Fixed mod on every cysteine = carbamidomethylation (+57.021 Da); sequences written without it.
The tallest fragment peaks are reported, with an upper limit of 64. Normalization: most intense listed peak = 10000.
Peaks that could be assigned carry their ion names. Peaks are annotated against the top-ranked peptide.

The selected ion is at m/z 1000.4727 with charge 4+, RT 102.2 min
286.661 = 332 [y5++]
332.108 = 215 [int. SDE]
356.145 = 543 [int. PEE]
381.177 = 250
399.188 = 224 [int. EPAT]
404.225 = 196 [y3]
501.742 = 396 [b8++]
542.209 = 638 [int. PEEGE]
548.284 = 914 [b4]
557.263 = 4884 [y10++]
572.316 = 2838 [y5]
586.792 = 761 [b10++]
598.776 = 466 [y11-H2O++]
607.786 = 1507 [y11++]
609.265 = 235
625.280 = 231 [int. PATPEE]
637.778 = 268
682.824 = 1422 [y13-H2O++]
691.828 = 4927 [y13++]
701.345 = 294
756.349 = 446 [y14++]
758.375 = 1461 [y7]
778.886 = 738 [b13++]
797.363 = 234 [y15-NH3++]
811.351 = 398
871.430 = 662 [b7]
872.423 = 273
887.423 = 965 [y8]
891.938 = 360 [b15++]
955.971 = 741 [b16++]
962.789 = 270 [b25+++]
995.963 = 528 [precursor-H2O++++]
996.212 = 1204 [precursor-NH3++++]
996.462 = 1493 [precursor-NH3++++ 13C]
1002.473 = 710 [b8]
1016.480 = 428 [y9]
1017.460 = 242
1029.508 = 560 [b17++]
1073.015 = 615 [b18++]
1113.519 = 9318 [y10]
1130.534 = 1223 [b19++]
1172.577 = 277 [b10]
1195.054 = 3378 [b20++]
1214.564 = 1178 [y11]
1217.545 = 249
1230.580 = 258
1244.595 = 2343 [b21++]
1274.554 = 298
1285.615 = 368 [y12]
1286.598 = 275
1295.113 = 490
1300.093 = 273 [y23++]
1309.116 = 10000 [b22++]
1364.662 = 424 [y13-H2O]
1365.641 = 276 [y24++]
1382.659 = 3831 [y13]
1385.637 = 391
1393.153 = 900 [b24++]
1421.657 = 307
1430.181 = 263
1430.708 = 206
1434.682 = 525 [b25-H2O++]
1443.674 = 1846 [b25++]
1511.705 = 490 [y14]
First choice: RYVEPPEMIGPMRPEQFSDEVEPATPEEGEPATQR
Estimated confidence: 70%
Other contenders: RYVQ[Deamidated]PPEMIGPMRPEQFSDEVEPATPEEGEPATQR (20%)
The fragments do not clearly separate these candidates.
Measured neutral mass: 3997.862 Da

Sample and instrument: The sample originates from Homo sapiens. Sample conditions: material: glioblastoma cell line cells. The peptide ions were fragmented by HCD.